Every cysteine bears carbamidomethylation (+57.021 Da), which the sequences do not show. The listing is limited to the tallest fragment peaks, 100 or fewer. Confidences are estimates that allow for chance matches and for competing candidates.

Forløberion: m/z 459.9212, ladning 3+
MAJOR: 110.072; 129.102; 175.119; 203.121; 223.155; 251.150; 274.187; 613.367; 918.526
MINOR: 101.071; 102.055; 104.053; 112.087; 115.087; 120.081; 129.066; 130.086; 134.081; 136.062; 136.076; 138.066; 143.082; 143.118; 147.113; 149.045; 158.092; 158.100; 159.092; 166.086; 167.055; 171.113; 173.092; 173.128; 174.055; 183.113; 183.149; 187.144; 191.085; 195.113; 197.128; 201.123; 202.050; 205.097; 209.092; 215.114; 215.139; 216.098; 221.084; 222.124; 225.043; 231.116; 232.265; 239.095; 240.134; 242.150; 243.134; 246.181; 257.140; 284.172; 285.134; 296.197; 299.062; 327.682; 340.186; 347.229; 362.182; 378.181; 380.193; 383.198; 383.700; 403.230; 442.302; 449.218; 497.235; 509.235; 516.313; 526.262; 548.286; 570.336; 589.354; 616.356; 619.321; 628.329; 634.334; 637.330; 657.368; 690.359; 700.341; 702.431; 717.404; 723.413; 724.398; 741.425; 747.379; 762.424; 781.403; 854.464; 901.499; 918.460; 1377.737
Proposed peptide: HLEEKQPLEVR - 99%
Mods: none | Precursor mass error: +0.4 ppm | Backbone bonds with an ion: 9 of 10 | Protein match: Gem-associated protein 5 (Gemin5, Q8BX17) | Species: Mus musculus | Residues the ladder does not order: H1-L2
Peak identities: y5 (613.367), imm H (110.072), y2 (274.187), b2 (251.150), y1 (175.119), a2 (223.155), b4 (509.235), imm Q (101.071), b5 (637.330), b6-H2O (747.379), b3-H2O (362.182), y3 (403.230), y4 (516.313), int. LE-CO (215.139), b3 (380.193), y1-NH3 (158.092), int. LE (243.134), y6-H2O (723.413), y6-NH3 (724.398), imm E (102.055), imm R-NH3 (112.087), b5-H2O (619.321), int. PLE (340.186), y6 (741.425), b6^2+ (383.198)

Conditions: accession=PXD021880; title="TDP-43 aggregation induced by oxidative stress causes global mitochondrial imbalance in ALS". Sample from Mus musculus. Proteins were proteolysed with trypsin. The experiment used Q Exactive HF as its mass spectrometer. Note that fragments of known charge are reported as if singly charged.